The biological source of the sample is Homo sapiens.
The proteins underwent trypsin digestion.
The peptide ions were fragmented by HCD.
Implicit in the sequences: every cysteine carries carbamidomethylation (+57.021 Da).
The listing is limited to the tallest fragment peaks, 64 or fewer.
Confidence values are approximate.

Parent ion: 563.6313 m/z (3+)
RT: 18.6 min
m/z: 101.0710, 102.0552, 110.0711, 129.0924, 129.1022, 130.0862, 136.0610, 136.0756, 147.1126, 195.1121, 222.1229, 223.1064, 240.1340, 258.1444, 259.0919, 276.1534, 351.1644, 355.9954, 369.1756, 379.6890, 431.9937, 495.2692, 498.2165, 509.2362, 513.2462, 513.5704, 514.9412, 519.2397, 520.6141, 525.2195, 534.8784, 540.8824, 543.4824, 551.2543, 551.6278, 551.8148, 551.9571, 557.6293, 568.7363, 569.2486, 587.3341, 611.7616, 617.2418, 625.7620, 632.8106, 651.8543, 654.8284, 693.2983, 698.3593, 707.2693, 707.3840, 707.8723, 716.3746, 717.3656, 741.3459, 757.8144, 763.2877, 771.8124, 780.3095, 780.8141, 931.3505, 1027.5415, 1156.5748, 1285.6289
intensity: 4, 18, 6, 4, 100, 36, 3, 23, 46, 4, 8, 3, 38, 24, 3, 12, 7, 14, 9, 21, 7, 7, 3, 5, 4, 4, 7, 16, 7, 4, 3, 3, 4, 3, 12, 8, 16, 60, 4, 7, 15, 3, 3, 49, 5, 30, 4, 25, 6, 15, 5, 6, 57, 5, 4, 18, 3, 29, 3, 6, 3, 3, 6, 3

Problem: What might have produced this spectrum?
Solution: EKEEAIQRQSTLEK
Confidence: secure

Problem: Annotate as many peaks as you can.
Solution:
- 147.1126: y1+
- 276.1534: y2+
- 495.2692: y8++
- 551.8148: y9++
- 587.3341: y10++
- 651.8543: y11++
- 716.3746: y12++
- 520.6141: y13+++
- 258.1444: b2+
- 129.1022: y1-H2O+
- 130.0862: y1-NH3+
- 240.1340: b2-H2O+
- 369.1756: b3-H2O+
- 498.2165: b4-H2O+
- 569.2486: b5-H2O+
- 698.3593: b12-H2O++
- 102.0552: a1+
- 557.6293: prec-H2O+++
- 259.0919: internal EE
- 101.0710: imm(Q)